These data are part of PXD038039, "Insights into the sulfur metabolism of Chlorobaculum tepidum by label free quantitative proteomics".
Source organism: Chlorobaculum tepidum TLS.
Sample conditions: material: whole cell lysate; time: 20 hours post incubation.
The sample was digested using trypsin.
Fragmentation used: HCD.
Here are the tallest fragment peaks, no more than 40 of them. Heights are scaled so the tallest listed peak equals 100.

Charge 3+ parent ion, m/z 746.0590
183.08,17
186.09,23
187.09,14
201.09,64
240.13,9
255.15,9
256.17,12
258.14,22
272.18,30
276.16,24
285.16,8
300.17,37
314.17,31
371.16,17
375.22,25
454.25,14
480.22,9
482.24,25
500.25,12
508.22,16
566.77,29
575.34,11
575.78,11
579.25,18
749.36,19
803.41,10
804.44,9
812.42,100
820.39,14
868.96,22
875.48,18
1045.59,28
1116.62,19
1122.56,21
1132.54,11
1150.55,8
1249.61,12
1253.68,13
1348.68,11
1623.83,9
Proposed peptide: EALWLPGTDHAGIATQTVVEK (near certain, 99%)
Calculated mass: 2235.1535 Da
Error: +0.7 ppm
Bond coverage: 12 of 20
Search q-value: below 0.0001
Protein match: Valine--tRNA ligase (valS, Q8KC74)
Location: 85-105
Precursor neutral mass: 2235.155 Da
Order not fixed by the main ion series: E1-A2, P6-D9, G12-I13, T15-Q16, T17-V18, E20-K21
Interpreted peaks: 276.16 y2, 375.22 y3, 575.34 y5, 804.44 y7, 875.48 y8, 1045.59 y10, 1116.62 y11, 1253.68 y12, 1623.83 y16, 812.42 y16²⁺, 868.96 y17²⁺, 201.09 b2, 314.17 b3, 500.25 b4, 258.14 y2-H2O, 803.41 y16-H2O²⁺, 183.08 b2-H2O, 482.24 b4-H2O, 272.18 int LW-CO, 300.17 int LW, 371.16 int PGTD, 454.25 int WLPG, 508.22 int PGTDH, 579.25 int PGTDHA